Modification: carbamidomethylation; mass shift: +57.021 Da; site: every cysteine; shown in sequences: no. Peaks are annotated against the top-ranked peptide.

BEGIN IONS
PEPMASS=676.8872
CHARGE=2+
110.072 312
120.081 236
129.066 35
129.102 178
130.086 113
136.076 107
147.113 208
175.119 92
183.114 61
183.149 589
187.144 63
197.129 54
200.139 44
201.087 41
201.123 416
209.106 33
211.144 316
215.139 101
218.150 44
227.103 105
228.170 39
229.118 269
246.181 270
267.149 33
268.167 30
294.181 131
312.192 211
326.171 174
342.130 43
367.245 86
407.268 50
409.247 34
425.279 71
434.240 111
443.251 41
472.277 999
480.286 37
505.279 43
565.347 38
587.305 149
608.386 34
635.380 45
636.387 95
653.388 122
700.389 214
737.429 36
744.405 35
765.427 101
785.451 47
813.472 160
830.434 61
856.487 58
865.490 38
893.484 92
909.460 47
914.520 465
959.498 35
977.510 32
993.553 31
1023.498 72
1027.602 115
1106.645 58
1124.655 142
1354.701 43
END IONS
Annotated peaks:
147.11  y1
246.18  y2
472.28  y4
587.31  y5
700.39  y6
813.47  y7
914.52  y8
1027.60  y9
1124.66  y10
229.12  b2
326.17  b3
653.39  b6
129.10  y1-H2O
130.09  y1-NH3
228.17  y2-H2O
1106.65  y10-H2O
635.38  b6-H2O
201.12  a2
183.15  internal PL-CO
187.14  internal LT-CO
197.13  internal LT-H2O
211.14  internal PL
215.14  internal LT
227.10  internal EP
294.18  internal PLT-H2O
312.19  internal PLT
342.13  internal DPE
425.28  internal PLTL
443.25  internal TLLD
What it could be:
* VEPLTLLDPEVK [0.99]
Mods: none; Bond coverage: 9 of 11; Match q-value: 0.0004; Measured neutral mass: 1351.760 Da

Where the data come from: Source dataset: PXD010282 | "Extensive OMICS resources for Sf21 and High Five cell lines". Organisms in this study: Spodoptera frugiperda and Trichoplusia ni. Experimental condition: strain: Sf21; material: cells; extract: tryptic peptides, high pH reversed-phase prefractionated; method: MaxQuant Andromeda peak list, HCD FTMS. The enzyme used for digestion was trypsin. Processing: isotope clusters collapsed and converted to charge 1; other peaks left as measured.